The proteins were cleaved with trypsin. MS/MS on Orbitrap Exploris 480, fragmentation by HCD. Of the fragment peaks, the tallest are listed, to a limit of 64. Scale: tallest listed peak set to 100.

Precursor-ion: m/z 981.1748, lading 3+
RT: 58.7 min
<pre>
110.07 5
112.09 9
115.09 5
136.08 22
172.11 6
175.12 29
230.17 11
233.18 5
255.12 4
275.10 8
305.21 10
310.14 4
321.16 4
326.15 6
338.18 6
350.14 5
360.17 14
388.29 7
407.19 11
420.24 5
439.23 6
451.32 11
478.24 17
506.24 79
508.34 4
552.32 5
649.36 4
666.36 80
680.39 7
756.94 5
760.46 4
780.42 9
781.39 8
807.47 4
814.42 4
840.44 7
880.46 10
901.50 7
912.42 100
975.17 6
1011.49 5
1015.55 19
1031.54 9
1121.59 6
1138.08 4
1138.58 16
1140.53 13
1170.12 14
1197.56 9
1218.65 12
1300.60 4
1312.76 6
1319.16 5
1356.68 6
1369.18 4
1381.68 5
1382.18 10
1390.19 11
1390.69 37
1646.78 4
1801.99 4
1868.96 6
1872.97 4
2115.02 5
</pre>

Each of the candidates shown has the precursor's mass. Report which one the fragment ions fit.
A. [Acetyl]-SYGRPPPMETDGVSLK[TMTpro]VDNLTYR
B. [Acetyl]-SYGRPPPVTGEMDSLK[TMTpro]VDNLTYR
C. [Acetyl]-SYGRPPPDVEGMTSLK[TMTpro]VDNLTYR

Choice C, [Acetyl]-SYGRPPPDVEGMTSLK[TMTpro]VDNLTYR. Compare the matched b and y ions: 16 for A, 16 for B and 24 for C.

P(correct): 0.99
Assignments: {"imm. R-NH3": 112.09, "imm. Y": 136.08, "y1": 175.12, "b2-H2O": 275.10, "intact tag": 305.21, "internal PPD": 310.14, "y2-NH3": 321.16, "y2": 338.18, "b3": 350.14, "internal PPPD": 407.19, "y3": 439.23, "a4": 478.24, "b4": 506.24, "y4": 552.32, "y5": 666.36, "y10 2+": 756.94, "y6": 781.39, "y11 2+": 807.47, "y7": 880.46, "y13 2+": 901.50, "b8": 912.42, "precursor-H2O 3+": 975.17, "b9": 1011.49, "y15 2+": 1015.55, "b16 2+": 1031.54, "y17 2+": 1121.59, "b18 2+": 1138.58, "b10": 1140.53, "y18 2+": 1170.12, "b11": 1197.56, "y19 2+": 1218.65, "y8": 1312.76, "y13": 1801.99}